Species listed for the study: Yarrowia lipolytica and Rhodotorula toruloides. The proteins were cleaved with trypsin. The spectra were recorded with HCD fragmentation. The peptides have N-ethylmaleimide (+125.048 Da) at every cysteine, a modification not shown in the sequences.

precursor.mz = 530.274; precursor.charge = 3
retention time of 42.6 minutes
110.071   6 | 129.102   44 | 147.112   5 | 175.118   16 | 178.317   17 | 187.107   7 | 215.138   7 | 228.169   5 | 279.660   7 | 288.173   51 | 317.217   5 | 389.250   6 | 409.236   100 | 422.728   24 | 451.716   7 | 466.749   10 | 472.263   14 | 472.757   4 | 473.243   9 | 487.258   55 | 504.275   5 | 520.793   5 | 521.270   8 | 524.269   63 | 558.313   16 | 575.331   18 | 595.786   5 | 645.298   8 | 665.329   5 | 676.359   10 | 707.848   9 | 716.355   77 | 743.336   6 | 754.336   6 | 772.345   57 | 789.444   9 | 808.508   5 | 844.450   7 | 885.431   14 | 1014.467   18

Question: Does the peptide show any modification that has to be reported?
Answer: No reportable modification.

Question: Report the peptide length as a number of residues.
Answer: The peptide has 12 residues.

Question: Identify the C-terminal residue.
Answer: Arginine [R].

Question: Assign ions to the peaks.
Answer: 175.118 -> y1, 215.138 -> a2, 279.660 -> y4-NH3++, 288.173 -> y4++, 409.236 -> y6++, 466.749 -> y7++, 487.258 -> y11+++, 524.269 -> parent-H2O+++, 558.313 -> y4-NH3, 575.331 -> y4, 595.786 -> y9++, 665.329 -> y10-NH3++, 707.848 -> b11++, 754.336 -> b6-H2O, 772.345 -> b6, 885.431 -> b7, 1014.467 -> b8

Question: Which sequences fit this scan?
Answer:
* ELREEDIEPFRR (99%)